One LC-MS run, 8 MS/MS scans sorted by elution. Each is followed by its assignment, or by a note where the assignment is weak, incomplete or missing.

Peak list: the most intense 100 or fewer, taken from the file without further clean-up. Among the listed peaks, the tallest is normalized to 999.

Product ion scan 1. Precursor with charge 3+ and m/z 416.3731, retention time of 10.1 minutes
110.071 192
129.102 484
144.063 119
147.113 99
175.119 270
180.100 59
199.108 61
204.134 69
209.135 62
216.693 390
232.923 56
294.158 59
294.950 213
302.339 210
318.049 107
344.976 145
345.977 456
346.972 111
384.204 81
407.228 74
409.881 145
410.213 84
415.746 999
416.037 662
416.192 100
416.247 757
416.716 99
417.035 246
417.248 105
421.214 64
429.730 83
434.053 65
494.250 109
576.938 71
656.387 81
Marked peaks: none
Rank 1: no confident match

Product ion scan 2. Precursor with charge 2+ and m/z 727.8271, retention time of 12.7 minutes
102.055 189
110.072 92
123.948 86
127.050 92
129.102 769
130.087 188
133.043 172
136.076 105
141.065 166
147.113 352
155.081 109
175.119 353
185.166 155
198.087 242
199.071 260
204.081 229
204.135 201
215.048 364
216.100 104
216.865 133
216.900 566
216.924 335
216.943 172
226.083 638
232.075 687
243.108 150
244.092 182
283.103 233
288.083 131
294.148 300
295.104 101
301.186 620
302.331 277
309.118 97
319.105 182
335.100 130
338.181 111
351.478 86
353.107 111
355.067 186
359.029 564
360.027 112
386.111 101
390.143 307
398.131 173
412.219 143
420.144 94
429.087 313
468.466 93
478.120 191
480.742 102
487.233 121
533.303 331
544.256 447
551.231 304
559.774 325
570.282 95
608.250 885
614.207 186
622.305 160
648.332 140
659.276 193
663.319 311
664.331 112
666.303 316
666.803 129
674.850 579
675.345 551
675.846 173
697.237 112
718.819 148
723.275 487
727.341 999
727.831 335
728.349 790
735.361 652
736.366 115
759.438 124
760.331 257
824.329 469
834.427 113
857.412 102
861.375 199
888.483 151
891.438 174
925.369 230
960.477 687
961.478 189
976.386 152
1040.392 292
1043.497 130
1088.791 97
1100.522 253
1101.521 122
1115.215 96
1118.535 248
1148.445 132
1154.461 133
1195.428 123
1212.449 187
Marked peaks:
- 102.06: a1
- 129.10: y1-H2O
- 130.09: y1-NH3
- 133.04: imm C(cam)
- 136.08: imm Y
- 147.11: y1
- 204.14: y2
- 216.10: a3
- 226.08: b3-H2O
- 244.09: b3
- 301.19: y3
- 386.11: b4-H2O
- 412.22: y4-NH3
- 663.32: y12^2+
- 718.82: precursor-H2O^2+
- 727.83: precursor^2+
- 759.44: y7
- 888.48: y8
- 1154.46: b10
Rank 1: EGGC(cam)YETTKQPGK
Estimated confidence: 75%

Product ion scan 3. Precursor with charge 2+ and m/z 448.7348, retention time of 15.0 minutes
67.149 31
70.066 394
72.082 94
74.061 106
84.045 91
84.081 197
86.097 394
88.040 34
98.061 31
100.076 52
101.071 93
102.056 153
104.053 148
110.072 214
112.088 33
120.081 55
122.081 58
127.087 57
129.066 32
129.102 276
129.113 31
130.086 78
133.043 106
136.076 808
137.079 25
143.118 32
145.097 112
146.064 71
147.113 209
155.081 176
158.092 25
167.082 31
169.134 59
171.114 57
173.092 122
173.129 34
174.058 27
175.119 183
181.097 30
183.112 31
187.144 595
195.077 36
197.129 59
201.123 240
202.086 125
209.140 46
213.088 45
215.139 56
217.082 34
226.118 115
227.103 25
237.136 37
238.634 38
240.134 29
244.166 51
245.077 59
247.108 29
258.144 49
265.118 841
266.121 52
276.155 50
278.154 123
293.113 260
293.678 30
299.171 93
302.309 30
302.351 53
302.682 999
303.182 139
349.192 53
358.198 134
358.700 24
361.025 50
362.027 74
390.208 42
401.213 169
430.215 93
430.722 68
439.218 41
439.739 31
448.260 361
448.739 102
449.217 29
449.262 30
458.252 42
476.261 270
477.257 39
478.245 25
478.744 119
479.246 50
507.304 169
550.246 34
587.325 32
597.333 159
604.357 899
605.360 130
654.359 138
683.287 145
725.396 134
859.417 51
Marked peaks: none
Rank 1: unknown

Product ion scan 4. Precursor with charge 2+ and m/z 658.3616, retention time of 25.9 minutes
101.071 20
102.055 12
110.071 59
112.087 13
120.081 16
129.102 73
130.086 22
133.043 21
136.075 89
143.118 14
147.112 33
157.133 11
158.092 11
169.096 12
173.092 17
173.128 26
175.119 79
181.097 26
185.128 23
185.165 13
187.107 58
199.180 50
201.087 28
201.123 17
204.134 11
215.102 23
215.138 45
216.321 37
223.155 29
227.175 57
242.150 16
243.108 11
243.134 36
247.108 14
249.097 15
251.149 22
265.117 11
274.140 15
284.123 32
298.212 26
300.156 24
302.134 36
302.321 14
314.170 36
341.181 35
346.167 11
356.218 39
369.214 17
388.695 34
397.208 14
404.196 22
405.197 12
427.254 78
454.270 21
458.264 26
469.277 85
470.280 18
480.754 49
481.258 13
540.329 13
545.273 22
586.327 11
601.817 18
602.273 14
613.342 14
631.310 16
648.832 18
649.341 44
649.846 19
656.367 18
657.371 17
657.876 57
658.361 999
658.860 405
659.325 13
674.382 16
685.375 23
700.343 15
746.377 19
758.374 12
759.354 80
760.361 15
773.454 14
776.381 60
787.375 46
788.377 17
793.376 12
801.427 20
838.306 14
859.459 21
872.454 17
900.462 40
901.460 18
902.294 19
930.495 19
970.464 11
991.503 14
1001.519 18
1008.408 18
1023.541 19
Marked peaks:
- 102.06: imm E
- 112.09: imm R-NH3
- 133.04: imm C(cam)
- 158.09: y1-NH3
- 175.12: y1
- 199.18: a2
- 227.18: b2
- 314.17: int(LEA)
- 356.22: b3
- 388.70: y6^2+
- 427.25: b4
- 480.75: y8^2+
- 481.26: y8^2+ isotope
- 545.27: y9^2+
- 601.82: y10^2+
- 602.27: int(PTSC(cam)R)
- 658.36: precursor^2+
- 658.86: precursor^2+ isotope
- 758.37: y6-H2O
- 759.35: y6-NH3
- 760.36: y6-NH3 isotope
- 776.38: y6
Rank 1: LLEAIPTSC(cam)RR
Estimated confidence: 95%
PTMs: carbamidomethylation on C9

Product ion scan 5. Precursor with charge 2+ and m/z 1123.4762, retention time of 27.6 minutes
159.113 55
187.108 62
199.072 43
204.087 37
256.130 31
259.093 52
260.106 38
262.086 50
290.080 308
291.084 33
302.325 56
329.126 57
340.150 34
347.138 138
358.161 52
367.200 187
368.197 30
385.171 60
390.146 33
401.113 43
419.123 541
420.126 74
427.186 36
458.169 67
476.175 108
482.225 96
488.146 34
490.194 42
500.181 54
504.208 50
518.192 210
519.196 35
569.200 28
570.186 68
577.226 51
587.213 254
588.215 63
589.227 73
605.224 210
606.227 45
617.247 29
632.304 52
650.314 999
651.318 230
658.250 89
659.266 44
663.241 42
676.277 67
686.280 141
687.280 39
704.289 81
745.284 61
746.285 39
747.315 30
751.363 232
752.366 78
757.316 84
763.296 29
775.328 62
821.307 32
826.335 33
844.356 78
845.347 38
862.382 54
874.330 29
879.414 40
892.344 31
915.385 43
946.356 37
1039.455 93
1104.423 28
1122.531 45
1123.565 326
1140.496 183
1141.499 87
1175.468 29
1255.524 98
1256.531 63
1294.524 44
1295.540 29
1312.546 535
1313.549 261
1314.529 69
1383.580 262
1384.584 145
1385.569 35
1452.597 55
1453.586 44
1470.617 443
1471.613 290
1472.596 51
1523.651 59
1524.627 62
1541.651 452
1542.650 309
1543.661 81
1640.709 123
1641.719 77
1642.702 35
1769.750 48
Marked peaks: none
Rank 1: no peptide assigned

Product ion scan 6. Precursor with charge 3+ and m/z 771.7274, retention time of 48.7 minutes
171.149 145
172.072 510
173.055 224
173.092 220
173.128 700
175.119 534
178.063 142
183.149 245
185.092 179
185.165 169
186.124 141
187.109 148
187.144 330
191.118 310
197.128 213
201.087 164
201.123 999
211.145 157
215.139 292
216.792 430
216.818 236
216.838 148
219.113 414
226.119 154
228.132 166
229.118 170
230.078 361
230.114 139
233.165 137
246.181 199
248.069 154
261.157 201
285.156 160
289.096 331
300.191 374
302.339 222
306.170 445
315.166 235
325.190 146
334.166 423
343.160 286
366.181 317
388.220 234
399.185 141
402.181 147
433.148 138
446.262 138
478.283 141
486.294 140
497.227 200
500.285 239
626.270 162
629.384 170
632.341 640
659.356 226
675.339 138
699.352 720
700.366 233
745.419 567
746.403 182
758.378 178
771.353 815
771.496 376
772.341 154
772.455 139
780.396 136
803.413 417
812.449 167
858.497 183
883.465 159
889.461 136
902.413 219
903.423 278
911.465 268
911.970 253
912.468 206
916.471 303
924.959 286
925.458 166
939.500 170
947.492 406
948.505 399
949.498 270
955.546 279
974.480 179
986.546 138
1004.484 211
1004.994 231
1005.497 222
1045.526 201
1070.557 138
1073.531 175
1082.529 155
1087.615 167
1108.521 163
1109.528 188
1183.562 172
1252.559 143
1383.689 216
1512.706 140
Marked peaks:
- 175.12: y1
- 191.12: a2
- 219.11: b2
- 366.18: b3
- 659.36: y5
- 883.47: y7-H2O
- 911.47: b18-NH3^2+
- 911.97: b18-NH3^2+ isotope
- 912.47: b18-NH3^2+ 2nd isotope
- 916.47: y17-NH3^2+
- 924.96: y17^2+
- 925.46: y17^2+ isotope
- 974.48: y18^2+
- 1073.53: y9
Rank 1: AFFVGAVGKDTFGDEILAHYR
Estimated confidence: 90%
PTMs: none

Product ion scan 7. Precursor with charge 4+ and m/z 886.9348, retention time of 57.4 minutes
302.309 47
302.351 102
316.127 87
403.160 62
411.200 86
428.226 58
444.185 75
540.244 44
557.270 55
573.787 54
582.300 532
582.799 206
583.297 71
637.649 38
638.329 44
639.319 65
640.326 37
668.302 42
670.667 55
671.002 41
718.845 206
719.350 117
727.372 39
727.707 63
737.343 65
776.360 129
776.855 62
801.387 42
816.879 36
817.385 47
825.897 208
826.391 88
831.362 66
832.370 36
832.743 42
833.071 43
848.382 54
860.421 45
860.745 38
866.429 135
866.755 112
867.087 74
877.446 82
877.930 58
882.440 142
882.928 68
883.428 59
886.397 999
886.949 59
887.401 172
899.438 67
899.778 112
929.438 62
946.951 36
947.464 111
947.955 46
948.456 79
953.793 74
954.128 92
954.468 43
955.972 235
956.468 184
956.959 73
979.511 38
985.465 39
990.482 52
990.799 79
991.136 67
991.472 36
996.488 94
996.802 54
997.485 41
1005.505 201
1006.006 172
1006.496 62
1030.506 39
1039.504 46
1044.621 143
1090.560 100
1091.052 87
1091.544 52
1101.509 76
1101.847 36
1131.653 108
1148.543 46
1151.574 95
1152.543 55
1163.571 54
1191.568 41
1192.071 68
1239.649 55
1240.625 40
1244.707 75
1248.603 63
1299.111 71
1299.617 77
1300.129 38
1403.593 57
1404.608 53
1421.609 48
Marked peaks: none
Rank 1: no confident match

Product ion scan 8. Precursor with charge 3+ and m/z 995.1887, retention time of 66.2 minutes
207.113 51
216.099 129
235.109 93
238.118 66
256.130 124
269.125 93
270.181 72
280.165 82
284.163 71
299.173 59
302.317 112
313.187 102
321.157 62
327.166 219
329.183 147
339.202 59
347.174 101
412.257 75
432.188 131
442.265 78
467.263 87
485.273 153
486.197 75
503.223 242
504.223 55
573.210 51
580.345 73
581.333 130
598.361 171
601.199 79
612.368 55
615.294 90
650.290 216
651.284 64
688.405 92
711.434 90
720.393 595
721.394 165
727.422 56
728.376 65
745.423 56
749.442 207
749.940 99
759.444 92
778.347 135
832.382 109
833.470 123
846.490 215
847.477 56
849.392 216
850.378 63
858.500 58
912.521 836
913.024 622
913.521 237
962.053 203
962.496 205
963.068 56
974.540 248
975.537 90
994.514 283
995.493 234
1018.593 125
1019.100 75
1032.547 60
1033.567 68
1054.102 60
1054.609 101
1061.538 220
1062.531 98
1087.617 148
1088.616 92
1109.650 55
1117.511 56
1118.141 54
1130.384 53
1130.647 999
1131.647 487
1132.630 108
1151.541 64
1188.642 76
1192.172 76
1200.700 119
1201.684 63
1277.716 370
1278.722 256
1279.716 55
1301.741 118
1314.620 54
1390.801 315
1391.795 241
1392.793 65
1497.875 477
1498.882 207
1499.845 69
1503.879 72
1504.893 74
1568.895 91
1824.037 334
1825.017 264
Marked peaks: none
Rank 1: none found
Part of the spectrum fits: VGISQILFPTVIPESFLK/2 at m/z 994.58, with b3 270.18, b5 485.27, y6 720.39, y10 1130.65, y11 1277.72, y12 1390.80, y13 1503.88

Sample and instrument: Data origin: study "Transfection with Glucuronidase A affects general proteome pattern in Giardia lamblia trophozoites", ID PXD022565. The sample derives from Giardia duodenalis assemblage B. Sample conditions: strain: WBC6; material: trophozoites; genotype: wild type (untransfected); medium: modified TYI-S-33. Protease: trypsin. Data were collected with HCD fragmentation on Q Exactive HF.